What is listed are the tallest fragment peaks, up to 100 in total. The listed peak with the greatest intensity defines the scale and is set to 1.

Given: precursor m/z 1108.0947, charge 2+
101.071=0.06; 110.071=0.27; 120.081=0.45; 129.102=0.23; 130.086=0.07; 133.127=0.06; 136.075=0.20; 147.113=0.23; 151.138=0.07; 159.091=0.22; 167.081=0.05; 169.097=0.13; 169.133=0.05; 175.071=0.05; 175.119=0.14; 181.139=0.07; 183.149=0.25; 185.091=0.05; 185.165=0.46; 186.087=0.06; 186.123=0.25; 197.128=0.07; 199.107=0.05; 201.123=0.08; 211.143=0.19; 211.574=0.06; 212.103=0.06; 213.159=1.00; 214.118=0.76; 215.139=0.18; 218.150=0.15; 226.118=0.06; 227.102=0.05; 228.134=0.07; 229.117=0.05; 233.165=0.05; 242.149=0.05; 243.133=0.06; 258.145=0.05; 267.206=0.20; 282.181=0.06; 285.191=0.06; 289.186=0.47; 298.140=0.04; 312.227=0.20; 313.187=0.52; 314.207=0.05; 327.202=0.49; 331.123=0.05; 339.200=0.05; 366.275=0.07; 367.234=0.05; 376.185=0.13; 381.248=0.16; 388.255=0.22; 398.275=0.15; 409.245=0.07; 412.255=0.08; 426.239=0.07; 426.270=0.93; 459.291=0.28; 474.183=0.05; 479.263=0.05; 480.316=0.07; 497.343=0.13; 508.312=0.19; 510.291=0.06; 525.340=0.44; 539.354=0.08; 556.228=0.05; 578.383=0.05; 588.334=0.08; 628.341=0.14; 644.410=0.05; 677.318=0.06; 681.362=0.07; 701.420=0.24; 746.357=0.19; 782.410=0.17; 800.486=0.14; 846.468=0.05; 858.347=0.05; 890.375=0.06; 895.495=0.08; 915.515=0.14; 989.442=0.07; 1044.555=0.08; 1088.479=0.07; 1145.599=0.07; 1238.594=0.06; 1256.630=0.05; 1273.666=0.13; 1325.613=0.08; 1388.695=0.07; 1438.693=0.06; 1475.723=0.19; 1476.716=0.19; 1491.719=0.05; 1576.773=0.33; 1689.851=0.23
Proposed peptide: VLVNVLTSDQTEDVLEAVAAK at M+1 (fairly confident, 90%)
Modifications: none
Calculated mass: 2213.1791 Da
Share of listed intensity explained: 64%
Protein: Sorting nexin-17 (SNX17, Q15036)
Residues: 129-149
Protein's organism: Homo sapiens
Stretches of unproven order: V1-L2
Peak identities: b2 (213.159); b4 (426.270); int. VN (214.118); int. VNV (313.187); int. LVN (327.202); y3 (289.186); a2 (185.165); b5 (525.340); y15 (1576.773); y5 (459.291); int. VN-CO (186.123); y7 (701.420); y16 (1689.851); y1 (147.113); y1-H2O (129.102); y4 (388.255); b3 (312.227); y14 M+1 (1476.716); b5-NH3 (508.312); y14 (1475.723); int. LT (215.139); y2 (218.150); a4 (398.275); y9 (915.515); y8 (800.486); y12 (1273.666); a5 (497.343); y6 (588.334); y2-NH3 (201.123); y10 (1044.555); y1-NH3 (130.086); y13 (1388.695); y11 (1145.599); b4-NH3 (409.245); int. LT-H2O (197.128); int. LE (243.133); imm. Q (101.071); int. VLT (314.207); int. SDQ (331.123); int. DQTE (474.183); int. AVA (242.149); y12-NH3 (1256.630)

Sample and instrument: organism=Homo sapiens. The sample: material: T lymphocyte nuclei; extract: TiO2 phosphopeptide enrichment; silac mix: resting vs IL-2 stimulated 5 min. Digest: trypsin. Fragmentation technique: HCD.